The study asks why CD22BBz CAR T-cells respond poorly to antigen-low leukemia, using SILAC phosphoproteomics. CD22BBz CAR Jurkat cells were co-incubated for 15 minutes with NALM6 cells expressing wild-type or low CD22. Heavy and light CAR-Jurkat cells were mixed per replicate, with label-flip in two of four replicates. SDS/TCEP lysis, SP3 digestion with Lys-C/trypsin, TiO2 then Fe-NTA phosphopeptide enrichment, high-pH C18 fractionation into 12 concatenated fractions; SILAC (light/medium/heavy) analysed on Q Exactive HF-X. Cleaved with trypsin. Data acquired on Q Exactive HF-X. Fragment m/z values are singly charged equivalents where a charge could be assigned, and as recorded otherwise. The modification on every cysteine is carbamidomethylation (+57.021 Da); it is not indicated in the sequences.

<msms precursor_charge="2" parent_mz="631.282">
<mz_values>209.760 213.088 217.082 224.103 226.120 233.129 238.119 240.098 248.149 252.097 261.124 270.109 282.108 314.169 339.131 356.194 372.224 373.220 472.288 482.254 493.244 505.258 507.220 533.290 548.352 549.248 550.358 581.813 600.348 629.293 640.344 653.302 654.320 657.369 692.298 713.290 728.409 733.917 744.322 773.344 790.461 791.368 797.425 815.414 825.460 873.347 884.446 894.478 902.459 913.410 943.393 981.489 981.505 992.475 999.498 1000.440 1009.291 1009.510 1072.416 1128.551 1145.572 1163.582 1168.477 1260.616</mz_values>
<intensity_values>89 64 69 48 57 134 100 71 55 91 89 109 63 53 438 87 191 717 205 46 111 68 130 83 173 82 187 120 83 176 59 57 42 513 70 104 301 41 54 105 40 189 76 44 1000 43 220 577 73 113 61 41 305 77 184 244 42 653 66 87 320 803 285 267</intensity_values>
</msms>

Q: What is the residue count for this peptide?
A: Length: 12 residues.

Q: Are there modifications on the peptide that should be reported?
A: Yes. The peptide carries the following: phosphorylation on S4.

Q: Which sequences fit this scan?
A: GPDS(+79.97)PAGQVPTR (confidence 99%)

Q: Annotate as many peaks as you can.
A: 213.088 is PD internal | 226.120 is PAG internal | 252.097 is b3-H2O | 270.109 is b3 | 339.131 is b4-H3PO4 | 356.194 is y3-NH3 | 373.220 is y3 | 472.288 is y4 | 505.258 is y10-H3PO4++ | 507.220 is b6-H3PO4 | 600.348 is y5 | 640.344 is y6-NH3 | 657.369 is y6 | 692.298 is b8-H3PO4 | 728.409 is y7 | 791.368 is b9-H3PO4 | 825.460 is y8 | 894.478 is y9-H3PO4 | 1009.510 is y10-H3PO4

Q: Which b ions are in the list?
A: b3.